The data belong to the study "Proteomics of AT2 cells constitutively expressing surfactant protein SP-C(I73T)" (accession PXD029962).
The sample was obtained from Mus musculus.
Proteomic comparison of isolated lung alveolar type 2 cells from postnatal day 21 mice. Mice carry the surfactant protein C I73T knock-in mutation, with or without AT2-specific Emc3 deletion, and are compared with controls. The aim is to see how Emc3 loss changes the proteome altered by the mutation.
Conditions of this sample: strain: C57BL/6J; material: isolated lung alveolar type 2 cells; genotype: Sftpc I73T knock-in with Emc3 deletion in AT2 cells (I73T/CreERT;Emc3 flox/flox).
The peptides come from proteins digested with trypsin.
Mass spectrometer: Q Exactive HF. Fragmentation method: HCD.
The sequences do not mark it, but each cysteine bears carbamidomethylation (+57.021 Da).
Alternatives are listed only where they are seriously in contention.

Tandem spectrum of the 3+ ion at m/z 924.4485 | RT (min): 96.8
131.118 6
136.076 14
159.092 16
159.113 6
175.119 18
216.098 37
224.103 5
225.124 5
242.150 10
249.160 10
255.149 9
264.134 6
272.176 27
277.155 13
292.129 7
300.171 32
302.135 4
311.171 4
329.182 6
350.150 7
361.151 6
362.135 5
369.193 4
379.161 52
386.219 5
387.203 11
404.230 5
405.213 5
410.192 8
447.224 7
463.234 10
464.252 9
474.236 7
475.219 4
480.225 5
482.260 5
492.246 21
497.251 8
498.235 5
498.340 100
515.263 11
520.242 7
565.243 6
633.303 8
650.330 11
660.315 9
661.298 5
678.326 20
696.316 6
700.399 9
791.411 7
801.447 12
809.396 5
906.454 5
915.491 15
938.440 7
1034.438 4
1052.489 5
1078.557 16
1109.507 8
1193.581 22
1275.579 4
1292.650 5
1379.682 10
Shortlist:
* IQGMEHLENGPSVSVDYNTSDPLIR [very high]
Elemental formula: C118H187N33O42S
Monoisotopic mass: 2770.3232 Da
Share of listed intensity explained: 45%
Backbone bonds with an ion: 15 of 24
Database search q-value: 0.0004
Protein match: Tensin-1 (Tns1, E9Q0S6)
Protein positions: 482-506
Protein's organism: Mus musculus
Fragment annotation:
- immonium Y, 136.076
- y1, 175.119
- b2-NH3, 225.124
- b2, 242.150
- internal-SVD, 302.135
- internal-YNT-H2O, 361.151
- internal-YNT, 379.161
- y4, 498.340
- b6, 696.316
- y6, 700.399
- y7, 801.447
- b7, 809.396
- y8, 915.491
- b8, 938.440
- b9, 1052.489
- y9, 1078.557
- b10, 1109.507
- y10, 1193.581
- b12-H2O, 1275.579
- y11, 1292.650
- y12, 1379.682